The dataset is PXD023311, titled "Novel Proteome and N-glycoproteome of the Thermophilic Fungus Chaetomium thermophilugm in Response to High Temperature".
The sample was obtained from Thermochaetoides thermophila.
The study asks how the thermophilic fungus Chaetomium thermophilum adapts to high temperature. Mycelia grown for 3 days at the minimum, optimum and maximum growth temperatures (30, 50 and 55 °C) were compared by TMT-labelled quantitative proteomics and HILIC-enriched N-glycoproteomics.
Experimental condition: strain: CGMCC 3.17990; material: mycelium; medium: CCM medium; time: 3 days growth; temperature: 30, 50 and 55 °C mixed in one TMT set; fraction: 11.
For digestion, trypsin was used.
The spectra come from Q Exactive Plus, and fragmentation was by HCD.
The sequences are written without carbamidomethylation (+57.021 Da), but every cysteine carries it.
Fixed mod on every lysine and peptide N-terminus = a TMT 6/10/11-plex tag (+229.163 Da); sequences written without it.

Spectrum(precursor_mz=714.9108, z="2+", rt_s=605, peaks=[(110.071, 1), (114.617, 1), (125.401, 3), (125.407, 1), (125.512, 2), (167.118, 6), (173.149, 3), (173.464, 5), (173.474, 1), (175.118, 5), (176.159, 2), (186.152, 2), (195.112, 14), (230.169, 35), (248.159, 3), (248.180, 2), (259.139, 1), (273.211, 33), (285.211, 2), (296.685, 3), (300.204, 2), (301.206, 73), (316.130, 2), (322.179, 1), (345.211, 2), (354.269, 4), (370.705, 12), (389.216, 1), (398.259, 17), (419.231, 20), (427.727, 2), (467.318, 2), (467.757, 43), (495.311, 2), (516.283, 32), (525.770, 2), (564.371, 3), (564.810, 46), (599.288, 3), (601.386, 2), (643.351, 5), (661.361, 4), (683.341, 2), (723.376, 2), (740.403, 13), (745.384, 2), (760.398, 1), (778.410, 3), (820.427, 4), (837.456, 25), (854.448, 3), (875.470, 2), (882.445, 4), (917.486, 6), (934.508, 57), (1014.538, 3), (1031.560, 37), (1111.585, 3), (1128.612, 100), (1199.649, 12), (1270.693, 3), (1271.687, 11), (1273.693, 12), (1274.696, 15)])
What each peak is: internal PP-CO = 167.12; y1+ = 175.12; internal PP = 195.11; whole tag = 230.17; y2-NH3+ = 259.14; a1+ = 273.21; b1+ = 301.21; y6++ = 322.18; y7++ = 370.71; internal PPPP = 389.22; b2+ = 398.26; y8++ = 419.23; a3+ = 467.32; y9++ = 467.76; b3+ = 495.31; y10++ = 516.28; y11++ = 564.81; y6+ = 643.35; y7-NH3+ = 723.38; y7+ = 740.40; y8-NH3+ = 820.43; y8+ = 837.46; y9-NH3+ = 917.49; y9+ = 934.51; y10-NH3+ = 1014.54; y10+ = 1031.56; y11-NH3+ = 1111.59; y11+ = 1128.61
Top hit: APPPPPPQAATR (99%)
Mods: only the fixed ones; Calculated monoisotopic mass: 1427.8088 Da; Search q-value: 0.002; Source protein: Putative wiskott-aldrich syndrome protein (CTHT_0012580, G0S173)